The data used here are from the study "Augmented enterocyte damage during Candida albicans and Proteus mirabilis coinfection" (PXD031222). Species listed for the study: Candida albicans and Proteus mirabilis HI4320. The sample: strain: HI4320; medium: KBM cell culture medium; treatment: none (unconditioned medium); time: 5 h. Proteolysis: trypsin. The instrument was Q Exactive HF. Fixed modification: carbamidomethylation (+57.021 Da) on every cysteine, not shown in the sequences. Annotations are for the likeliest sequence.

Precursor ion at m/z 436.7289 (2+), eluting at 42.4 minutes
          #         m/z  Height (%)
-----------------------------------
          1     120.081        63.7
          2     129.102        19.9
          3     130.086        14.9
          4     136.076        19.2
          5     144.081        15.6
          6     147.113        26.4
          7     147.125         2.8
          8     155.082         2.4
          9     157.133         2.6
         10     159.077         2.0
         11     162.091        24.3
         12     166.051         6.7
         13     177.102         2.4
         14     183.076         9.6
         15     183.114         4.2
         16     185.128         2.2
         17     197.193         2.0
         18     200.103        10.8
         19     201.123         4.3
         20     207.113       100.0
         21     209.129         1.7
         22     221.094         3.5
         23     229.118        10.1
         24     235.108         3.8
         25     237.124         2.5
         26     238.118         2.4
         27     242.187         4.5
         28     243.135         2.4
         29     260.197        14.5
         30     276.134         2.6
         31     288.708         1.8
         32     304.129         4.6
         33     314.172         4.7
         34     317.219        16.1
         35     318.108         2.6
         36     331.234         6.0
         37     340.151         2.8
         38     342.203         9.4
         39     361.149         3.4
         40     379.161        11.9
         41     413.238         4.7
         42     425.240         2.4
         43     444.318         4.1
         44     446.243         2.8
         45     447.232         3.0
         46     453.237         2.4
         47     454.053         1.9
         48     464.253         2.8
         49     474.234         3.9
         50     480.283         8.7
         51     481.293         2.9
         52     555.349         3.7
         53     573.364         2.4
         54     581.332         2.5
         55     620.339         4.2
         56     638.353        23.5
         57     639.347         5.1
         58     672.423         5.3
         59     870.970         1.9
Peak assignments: y_1 +K = 147.113; y_2 +L = 260.197; y_3 +G = 317.219; y_4 +Y = 480.283; y_5 +T = 581.332; y_6 +G = 638.353; b_2 +SF = 235.108; y_1-H2O = 129.102; y_1-NH3 = 130.086; y_2-H2O = 242.187; y_6-H2O = 620.339; a_2 = 207.113; int GT = 159.077; int YG = 221.094; int GTYG = 379.161; imm. F = 120.081; imm. Y = 136.076
Peptide matches:
1. SFGTYGLK - 99%
Mods: none
Calculated monoisotopic mass: 871.4440 Da
Backbone bonds with an ion: 6 of 7
From protein: Large ribosomal subunit protein uL16 (rplP, B4F1J1)
Cleavage: one end was not made by the enzyme